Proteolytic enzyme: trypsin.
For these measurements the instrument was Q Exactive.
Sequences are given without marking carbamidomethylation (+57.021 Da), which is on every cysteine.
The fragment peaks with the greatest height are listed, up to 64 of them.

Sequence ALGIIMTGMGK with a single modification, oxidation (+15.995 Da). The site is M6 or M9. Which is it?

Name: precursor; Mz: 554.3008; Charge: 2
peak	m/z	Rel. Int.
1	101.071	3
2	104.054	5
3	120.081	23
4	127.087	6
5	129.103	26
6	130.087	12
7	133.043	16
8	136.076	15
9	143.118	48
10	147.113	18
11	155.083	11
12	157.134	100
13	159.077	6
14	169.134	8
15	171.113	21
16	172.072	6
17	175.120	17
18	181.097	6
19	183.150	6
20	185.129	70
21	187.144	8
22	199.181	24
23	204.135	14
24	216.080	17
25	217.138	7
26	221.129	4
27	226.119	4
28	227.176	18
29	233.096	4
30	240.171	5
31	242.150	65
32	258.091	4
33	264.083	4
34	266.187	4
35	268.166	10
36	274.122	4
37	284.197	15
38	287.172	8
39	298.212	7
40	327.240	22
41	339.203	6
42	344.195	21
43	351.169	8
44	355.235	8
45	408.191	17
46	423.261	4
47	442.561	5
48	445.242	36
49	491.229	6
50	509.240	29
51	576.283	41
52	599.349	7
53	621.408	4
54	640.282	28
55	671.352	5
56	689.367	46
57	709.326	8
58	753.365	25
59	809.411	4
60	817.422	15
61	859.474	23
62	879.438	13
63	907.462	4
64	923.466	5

With the modification on M9 there is a fit to y3 at 351.169, y4 at 408.191 and y5 at 509.240; with it on M6 there is not. Modified at M9: ALGIIMTGM[Oxidation]GK.

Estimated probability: 99%
Interpreted peaks: 147.113 (y1) | 204.135 (y2) | 351.169 (y3) | 408.191 (y4) | 509.240 (y5) | 640.282 (y6) | 753.365 (y7) | 923.466 (y9) | 185.129 (b2) | 242.150 (b3) | 355.235 (b4) | 129.103 (y1-H2O) | 130.087 (y1-NH3) | 287.172 (y3-CH4SO) | 344.195 (y4-CH4SO) | 445.242 (y5-CH4SO) | 491.229 (y5-H2O) | 576.283 (y6-CH4SO) | 689.367 (y7-CH4SO) | 859.474 (y9-CH4SO) | 157.134 (a2) | 327.240 (a4) | 143.118 (int LG-CO) | 159.077 (int TG) | 171.113 (int LG) | 199.181 (int II-CO) | 227.176 (int II) | 233.096 (int MT) | 284.197 (int LGI) | 104.054 (Imm-M)